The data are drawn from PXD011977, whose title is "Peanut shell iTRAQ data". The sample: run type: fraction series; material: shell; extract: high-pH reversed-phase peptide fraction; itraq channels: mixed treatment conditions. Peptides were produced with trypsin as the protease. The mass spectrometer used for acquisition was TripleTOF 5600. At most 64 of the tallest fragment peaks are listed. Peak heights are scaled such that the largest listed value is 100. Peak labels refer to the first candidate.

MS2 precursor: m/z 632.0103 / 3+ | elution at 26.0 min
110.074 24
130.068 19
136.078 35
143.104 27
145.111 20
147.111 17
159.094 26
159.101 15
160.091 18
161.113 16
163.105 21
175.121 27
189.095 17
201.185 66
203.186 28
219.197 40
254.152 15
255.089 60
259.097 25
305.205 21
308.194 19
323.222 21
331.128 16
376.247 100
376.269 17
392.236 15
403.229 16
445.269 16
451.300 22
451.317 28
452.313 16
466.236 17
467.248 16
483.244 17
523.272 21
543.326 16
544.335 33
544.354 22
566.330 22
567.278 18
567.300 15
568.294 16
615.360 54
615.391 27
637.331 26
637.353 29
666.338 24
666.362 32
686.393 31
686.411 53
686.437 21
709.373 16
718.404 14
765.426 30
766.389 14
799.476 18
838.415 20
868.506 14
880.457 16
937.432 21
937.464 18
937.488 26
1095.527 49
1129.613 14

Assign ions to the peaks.
b1: 376.247
b5: 686.411
y11: 1095.527
Imm-Y: 136.078
b3: 544.335
y6: 666.362
y7: 765.426
y1: 175.121
y5: 567.278
y9: 937.464
y4: 466.236
y8: 880.457
b10: 1129.613
b7-H2O: 868.506

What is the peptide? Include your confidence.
{"[iTRAQ8plex]-APAAAISAGDVVTGYAR": 0.99}

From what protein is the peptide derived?
Putative L-cysteine desulfhydrase (Ahy_B09g096234, A0A444XJB6), residues 404 to 420 (other genes whose proteins hold it: 1).

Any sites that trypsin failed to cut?
It has none.

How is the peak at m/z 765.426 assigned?
It is y7 at m/z 765.426: the last 7 residues (VVTGYAR), charge 1+.